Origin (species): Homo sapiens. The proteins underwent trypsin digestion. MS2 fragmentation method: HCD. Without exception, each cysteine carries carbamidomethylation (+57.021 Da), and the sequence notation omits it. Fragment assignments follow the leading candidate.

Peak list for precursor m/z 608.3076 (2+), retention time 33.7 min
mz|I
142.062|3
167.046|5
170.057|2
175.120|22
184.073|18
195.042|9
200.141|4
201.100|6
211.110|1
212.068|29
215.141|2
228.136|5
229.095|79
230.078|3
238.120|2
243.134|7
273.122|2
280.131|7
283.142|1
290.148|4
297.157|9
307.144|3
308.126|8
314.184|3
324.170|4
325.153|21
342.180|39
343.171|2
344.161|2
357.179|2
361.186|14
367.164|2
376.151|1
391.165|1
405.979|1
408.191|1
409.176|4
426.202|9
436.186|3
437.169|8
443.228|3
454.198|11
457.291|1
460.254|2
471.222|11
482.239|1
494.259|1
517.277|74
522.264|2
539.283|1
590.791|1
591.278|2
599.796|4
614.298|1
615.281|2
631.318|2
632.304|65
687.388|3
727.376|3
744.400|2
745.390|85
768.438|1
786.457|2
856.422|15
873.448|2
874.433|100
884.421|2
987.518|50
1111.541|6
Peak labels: 874.433 y8, 745.390 y7, 229.095 b2, 517.277 y5, 632.304 y6, 987.518 y9, 342.180 b3, 212.068 b2-NH3, 175.120 y1, 325.153 b3-NH3, 856.422 y8-H2O, 361.186 y3, 454.198 b4-NH3, 471.222 b4, 243.134 internal-LE, 201.100 a2, 228.136 internal-NL, 599.796 p-NH3^2, 200.141 internal-NL-CO, 324.170 b3-H2O, 290.148 y2, 443.228 y4-NH3, 314.184 a3, 727.376 y7-H2O, 357.179 internal-NLE, 344.161 y3-NH3, 215.141 internal-LE-CO, 615.281 y6-NH3, 460.254 y4, 343.171 y3-H2O, 273.122 y2-NH3, 494.259 y9^2, 614.298 y6-H2O
Proposed sequence: NNLEIN[Deamidated]GVADR
Estimated confidence: 0.99
Mods: deamidation on N6
Monoisotopic mass: 1214.5891 Da
Mass error: +9.5 ppm
Neutral mass: 1214.601 Da
Order not shown by the fragments: none